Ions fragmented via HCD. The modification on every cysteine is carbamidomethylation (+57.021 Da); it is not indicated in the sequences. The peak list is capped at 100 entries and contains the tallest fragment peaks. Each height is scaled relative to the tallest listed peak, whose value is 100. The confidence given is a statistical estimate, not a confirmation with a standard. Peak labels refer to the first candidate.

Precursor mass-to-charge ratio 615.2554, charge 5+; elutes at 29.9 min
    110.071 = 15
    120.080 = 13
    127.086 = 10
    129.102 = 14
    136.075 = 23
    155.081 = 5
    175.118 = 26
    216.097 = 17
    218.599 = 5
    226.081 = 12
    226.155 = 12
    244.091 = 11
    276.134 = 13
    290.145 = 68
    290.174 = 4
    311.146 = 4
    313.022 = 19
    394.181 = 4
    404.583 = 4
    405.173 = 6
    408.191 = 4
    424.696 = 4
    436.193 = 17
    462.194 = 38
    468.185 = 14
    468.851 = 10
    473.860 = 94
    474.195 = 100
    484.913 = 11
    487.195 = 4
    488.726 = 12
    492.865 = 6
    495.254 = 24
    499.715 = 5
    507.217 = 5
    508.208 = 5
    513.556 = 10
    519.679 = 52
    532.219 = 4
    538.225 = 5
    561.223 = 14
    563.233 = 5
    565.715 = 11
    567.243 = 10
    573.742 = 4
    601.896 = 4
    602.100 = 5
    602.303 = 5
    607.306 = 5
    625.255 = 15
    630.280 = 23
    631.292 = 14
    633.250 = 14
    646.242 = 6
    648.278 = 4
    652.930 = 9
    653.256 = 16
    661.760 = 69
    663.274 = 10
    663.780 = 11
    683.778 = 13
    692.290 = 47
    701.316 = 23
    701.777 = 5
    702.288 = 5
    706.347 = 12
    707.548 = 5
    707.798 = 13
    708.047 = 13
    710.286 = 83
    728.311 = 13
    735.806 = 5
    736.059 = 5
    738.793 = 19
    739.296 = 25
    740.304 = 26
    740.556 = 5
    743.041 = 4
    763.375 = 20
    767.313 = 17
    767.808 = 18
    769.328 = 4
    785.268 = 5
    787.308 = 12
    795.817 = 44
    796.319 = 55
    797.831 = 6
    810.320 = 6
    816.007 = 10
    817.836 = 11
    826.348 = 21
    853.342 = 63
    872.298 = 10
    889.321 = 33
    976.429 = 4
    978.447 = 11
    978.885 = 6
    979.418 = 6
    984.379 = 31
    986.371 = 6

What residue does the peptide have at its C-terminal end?
R = arginine.

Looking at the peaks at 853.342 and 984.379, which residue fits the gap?
Between the peaks lies a gap of 131.037, matching methionine (M), for which the residue mass is 131.040.

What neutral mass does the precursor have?
3071.241 Da [(m/z − 1.00728) × 5].

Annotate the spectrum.
175.118 y1, 290.145 y2, 405.173 y3, 462.194 y4, 625.255 y5, 739.296 y6, 796.319 y7, 853.342 y8, 984.379 y9, 561.223 y10++, 633.250 y12++, 661.760 y13++, 710.286 y14++, 473.860 y14+++, 738.793 y15++, 492.865 y15+++, 767.313 y16++, 795.817 y17++, 563.233 y18+++, 978.885 y21++, 652.930 y21+++, 976.429 b20++, 701.777 y14-NH3++, 787.308 y17-NH3++, 127.086 internal GP-CO, 155.081 internal GP, 226.155 internal PK, 436.193 internal PGGSH, 495.254 internal PKPDG, 110.071 imm. H, 136.075 imm. Y, 474.195 y14+++ M+1, 767.808 y16++ M+1

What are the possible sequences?
ECNQCKAPKPDGPGGGPGGSHMGGNYGDDR, highly likely, 90%

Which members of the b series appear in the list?
b20.